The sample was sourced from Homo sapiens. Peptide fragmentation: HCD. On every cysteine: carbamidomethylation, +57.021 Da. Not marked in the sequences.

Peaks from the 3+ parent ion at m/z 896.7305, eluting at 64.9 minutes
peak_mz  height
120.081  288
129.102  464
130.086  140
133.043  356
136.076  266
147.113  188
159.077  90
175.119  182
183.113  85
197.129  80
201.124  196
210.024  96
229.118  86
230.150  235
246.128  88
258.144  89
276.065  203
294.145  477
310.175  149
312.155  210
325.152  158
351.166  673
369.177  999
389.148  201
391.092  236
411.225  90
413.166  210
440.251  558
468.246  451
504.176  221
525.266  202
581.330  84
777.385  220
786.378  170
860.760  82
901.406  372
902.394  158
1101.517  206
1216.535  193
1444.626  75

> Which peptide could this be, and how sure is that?
(-17.03)-QVTGVLDDCLCDIDSIDNFNTYK
Probability correct: 99%

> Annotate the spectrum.
120.081: imm F, 129.102: y1-H2O, 130.086: y1-NH3, 133.043: imm C(cam), 136.076: imm Y, 147.113: y1, 159.077: int TG, 183.113: a2, 201.124: int VT, 229.118: int LD, 258.144: int VTG, 276.065: int DC, 294.145: b3-H2O, 310.175: y2, 312.155: b3, 351.166: b4-H2O, 369.177: b4, 389.148: int DCL, 391.092: int DDC, 411.225: y3, 440.251: a5, 468.246: b5, 504.176: int LDDC, 525.266: y4, 581.330: b6, 786.378: y6, 901.406: y7, 1101.517: y9

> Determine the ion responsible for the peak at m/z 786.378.
Identity of m/z 786.378: y6 - the last 6 residues (NFNTYK), charge 1+.

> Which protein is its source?
ERO1-like protein beta (ERO1B, Q86YB8), residues 34 to 56.

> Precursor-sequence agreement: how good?
The expected m/z is 896.7316, making the error -1.3 ppm.

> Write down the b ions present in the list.
b3, b4, b5 and b6.